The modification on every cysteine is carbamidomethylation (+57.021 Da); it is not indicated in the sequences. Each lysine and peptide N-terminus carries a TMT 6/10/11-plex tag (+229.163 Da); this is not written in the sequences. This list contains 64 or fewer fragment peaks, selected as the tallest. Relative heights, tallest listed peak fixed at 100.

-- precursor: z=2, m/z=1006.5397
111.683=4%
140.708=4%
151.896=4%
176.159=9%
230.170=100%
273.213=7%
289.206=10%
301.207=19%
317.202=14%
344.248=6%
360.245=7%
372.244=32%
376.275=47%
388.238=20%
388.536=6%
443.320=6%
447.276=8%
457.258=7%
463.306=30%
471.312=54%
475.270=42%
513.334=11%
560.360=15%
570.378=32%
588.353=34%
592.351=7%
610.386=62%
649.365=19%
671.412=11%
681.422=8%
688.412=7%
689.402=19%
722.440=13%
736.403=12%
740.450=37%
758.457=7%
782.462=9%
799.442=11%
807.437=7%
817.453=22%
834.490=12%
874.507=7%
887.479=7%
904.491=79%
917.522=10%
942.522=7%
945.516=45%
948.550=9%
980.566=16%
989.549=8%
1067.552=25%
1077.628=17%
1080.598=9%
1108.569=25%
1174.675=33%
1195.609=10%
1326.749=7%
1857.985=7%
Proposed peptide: SASLTQQYPASGESK
Confidence in the match: confident
Formula: C81[13C]8H144N20[15N]2O30; Share of listed intensity explained: 54%; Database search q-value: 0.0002; Protein match: Zinc finger transcription factor Trps1 (Trps1, Q925H1); Precursor neutral mass: 2011.065 Da
Assignments:
ion	m/z
whole tag	230.170
a1	289.206
b1	317.202
a2	360.245
y1	376.275
b2	388.238
a3	447.276
b3-H2O	457.258
y2	463.306
b3	475.270
a4	560.360
b4	588.353
y3	592.351
y4	649.365
b5	689.402
y5	736.403
b6-H2O	799.442
y6	807.437
b6	817.453
y7	904.491
a7	917.522
b7	945.516
y8	1067.552
y9	1195.609

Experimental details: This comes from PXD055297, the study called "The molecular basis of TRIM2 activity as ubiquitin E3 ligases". The study's record names Homo sapiens and Mus musculus. The sample: method: TMT isobaric labelling, high pH reversed-phase fractionation, nanoLC-MS/MS DDA; fraction: fraction 10. The peptides come from proteins digested with trypsin. Fragmentation method: HCD.